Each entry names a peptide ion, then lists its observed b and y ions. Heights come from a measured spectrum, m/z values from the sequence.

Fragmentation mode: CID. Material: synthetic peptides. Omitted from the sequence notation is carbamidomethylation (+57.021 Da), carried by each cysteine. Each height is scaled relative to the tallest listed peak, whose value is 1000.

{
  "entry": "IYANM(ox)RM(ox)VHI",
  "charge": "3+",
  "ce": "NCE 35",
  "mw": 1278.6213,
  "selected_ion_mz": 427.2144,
  "peaks": {"132.102": [3, "y1+"],"258.136": [1, "y4++"],"269.161": [6, "y2+"],"277.155": [84, "b2+"],"336.187": [2, "y5++"],"348.192": [7, "b3+"],"368.229": [4, "y3+"],"409.704": [13, "y6++"],"456.707": [1, "b7++"],"462.235": [2, "b4+"],"466.726": [29, "y7++"],"502.244": [1000, "y8++"],"506.241": [3, "b8++"],"515.265": [1, "y4+"],"574.771": [36, "b9++"],"583.776": [597, "y9++"],"609.270": [1, "b5+"],"671.366": [1, "y5+"],"765.371": [1, "b6+"],"912.407": [1, "b7+"],"932.444": [1, "y7+"],"1011.475": [1, "b8+"]}
}

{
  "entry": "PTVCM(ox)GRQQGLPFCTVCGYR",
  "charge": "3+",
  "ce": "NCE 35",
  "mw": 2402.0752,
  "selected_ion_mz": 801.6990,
  "peaks": {"278.121": [4, "y4++"],"298.176": [12, "b3+"],"338.182": [5, "y2+"],"378.179": [5, "y6++"],"395.204": [28, "y3+"],"409.686": [14, "b7++"],"458.194": [24, "y7++"],"458.207": [24, "b4+"],"473.715": [14, "b8++"],"537.745": [68, "b9++"],"555.234": [87, "y4+"],"566.255": [165, "b10++"],"580.255": [421, "y9++"],"605.242": [71, "b5+"],"622.797": [436, "b11++"],"636.797": [46, "y10++"],"654.303": [54, "y5+"],"662.264": [15, "b6+"],"665.308": [8, "y11++"],"671.324": [37, "b12++"],"729.337": [26, "y12++"],"744.858": [49, "b13++"],"755.350": [141, "y6+"],"793.366": [45, "y13++"],"818.365": [27, "b7+"],"871.417": [21, "y14++"],"875.397": [24, "b15++"],"899.927": [94, "y15++"],"915.381": [209, "y7+"],"924.931": [15, "b16++"],"946.423": [24, "b8+"],"973.445": [45, "y16++"],"1004.947": [19, "b17++"],"1033.457": [15, "b18++"],"1062.450": [98, "y8+"],"1074.482": [29, "b9+"],"1102.995": [256, "y18++"],"1114.989": [29, "b19++"],"1131.503": [37, "b10+"],"1153.518": [84, "y19++"],"1159.502": [1000, "y9+"],"1244.587": [353, "b11+"],"1272.586": [18, "y10+"],"1329.608": [38, "y11+"],"1341.640": [2, "b12+"],"1457.666": [4, "y12+"],"1488.709": [4, "b13+"],"1585.725": [2, "y13+"]}
}

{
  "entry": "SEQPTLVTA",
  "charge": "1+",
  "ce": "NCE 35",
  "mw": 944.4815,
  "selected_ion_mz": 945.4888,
  "peaks": {"345.140": [8, "b3+"],"403.255": [4, "y4+"],"442.193": [1, "b4+"],"504.303": [4, "y5+"],"543.241": [11, "b5+"],"601.356": [190, "y6+"],"656.325": [230, "b6+"],"729.414": [54, "y7+"],"755.393": [1000, "b7+"],"856.441": [342, "b8+"],"858.457": [3, "y8+"]}
}